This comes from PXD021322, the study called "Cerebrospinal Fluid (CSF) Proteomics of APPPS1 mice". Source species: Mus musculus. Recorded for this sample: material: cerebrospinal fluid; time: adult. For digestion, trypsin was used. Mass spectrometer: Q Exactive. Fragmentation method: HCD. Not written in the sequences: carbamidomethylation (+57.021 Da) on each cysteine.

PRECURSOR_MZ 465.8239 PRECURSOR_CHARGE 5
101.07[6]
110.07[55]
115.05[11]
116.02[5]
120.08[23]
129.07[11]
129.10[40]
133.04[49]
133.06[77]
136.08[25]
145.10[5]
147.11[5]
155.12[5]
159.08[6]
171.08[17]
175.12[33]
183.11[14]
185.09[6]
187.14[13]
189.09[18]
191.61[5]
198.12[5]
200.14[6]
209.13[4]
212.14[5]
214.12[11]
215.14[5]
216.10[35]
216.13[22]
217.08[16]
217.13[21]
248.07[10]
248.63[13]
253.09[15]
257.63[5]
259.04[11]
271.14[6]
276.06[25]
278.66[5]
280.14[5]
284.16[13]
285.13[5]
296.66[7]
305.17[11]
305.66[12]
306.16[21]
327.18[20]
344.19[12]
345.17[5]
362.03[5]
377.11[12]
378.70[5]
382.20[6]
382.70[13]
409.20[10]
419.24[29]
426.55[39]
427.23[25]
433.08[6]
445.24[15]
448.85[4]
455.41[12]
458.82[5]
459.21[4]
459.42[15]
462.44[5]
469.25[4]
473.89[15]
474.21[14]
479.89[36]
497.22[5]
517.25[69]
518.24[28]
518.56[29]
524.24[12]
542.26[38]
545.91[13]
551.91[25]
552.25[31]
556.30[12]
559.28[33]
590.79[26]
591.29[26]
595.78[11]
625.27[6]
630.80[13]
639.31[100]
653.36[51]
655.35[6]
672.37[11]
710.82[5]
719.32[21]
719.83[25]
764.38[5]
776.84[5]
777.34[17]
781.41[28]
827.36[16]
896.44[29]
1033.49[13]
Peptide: KSQTNLTDCPFHDQPHLMR - 99%
Modifications: only the fixed ones; Elemental formula: C98H153N31O31S2; Mass error: +1.8 ppm; Share of listed intensity explained: 70%; Order not fixed by the main ion series: K1-S2
Interpreted peaks:
- 175.12: y1
- 306.16: y2
- 419.24: y3
- 556.30: y4
- 278.66: y4^2
- 653.36: y5
- 327.18: y5^2
- 781.41: y6
- 896.44: y7
- 1033.49: y8
- 517.25: y8^2
- 345.17: y8^3
- 590.79: y9^2
- 639.31: y10^2
- 426.55: y10^3
- 719.32: y11^2
- 479.89: y11^3
- 776.84: y12^2
- 518.24: y12^3
- 827.36: y13^2
- 551.91: y13^3
- 216.13: b2
- 344.19: b3
- 445.24: b4
- 559.28: b5
- 280.14: b5^2
- 672.37: b6
- 764.38: y6-NH3
- 382.70: y6-NH3^2
- 630.80: y10-NH3^2
- 710.82: y11-NH3^2
- 198.12: b2-H2O
- 427.23: b4-H2O
- 214.12: b4-H2O^2
- 542.26: b5-NH3
- 271.14: b5-H2O^2
- 655.35: b6-NH3
- 378.70: b7-NH3^2
- 187.14: int. LT-CO
- 189.09: int. TD-CO
- 215.14: int. LT
- 216.10: int. SQ
- 217.08: int. TD
- 248.07: int. DC-CO
- 253.09: int. HD
- 276.06: int. DC
- 285.13: int. FH
- 377.11: int. TDC
- 497.22: int. PFHD
- 625.27: int. PFHDQ
- 101.07: imm Q
- 110.07: imm H
- 120.08: imm F
- 133.04: imm C(cam)
- 552.25: y13^3 isotope
- 591.29: y9^2 isotope
- 719.83: y11^2 isotope